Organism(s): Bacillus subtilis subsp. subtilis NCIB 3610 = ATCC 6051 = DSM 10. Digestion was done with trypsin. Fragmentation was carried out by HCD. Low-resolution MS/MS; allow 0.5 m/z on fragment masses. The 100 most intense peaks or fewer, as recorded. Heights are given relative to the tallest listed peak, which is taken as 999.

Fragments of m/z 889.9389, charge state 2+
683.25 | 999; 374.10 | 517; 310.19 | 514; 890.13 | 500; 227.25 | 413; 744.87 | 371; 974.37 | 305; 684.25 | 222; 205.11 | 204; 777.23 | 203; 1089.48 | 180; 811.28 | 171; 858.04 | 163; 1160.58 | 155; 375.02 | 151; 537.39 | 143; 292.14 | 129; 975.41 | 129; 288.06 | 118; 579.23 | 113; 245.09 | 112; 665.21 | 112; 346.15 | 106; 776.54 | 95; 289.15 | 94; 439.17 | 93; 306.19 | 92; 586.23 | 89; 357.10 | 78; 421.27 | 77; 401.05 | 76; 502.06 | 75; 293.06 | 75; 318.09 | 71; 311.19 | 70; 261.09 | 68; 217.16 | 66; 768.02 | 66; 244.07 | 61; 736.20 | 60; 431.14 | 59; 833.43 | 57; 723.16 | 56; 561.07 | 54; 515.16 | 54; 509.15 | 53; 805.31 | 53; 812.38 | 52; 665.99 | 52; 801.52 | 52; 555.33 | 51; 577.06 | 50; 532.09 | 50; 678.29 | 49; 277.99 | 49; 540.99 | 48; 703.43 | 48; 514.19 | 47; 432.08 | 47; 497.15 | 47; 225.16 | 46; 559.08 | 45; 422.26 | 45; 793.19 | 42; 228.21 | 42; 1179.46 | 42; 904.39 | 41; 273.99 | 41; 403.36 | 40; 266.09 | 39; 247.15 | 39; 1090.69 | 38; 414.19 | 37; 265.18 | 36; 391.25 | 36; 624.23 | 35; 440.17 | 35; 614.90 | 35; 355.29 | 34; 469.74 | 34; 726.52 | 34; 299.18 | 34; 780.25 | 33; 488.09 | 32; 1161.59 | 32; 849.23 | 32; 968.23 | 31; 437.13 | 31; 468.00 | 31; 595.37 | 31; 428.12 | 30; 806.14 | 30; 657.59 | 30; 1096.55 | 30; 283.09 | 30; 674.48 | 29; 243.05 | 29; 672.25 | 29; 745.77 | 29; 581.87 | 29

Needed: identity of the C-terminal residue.
Lysine [K].

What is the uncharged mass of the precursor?
The neutral mass is 1777.863 Da, from (m/z − 1.00728) × 2.

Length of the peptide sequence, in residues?
A total of 15 residues.

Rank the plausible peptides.
LIM(ox)GTSADYKPFEYK, secure, 99%

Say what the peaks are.
b2 227.25
y2-H2O 292.14
y2 310.19
a3 346.15
b3 374.10
b3 13C 375.02
b4 431.14
y3 439.17
y3 13C 440.17
b5-H2O 514.19
b5 532.09
y4 586.23
y5-H2O 665.21
b7-H2O 672.25
y5 683.25
y5 13C 684.25
y13++ or a8 777.23
b8 805.31
b8 13C 806.14
y6 811.28
y6 13C 812.38
b9 968.23
y7 974.37
y7 13C 975.41
y8 1089.48
b10 1096.55
y9 1160.58
y9 13C 1161.59

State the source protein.
Arginine-binding extracellular protein ArtP (artP, P54535), residues 34 to 48.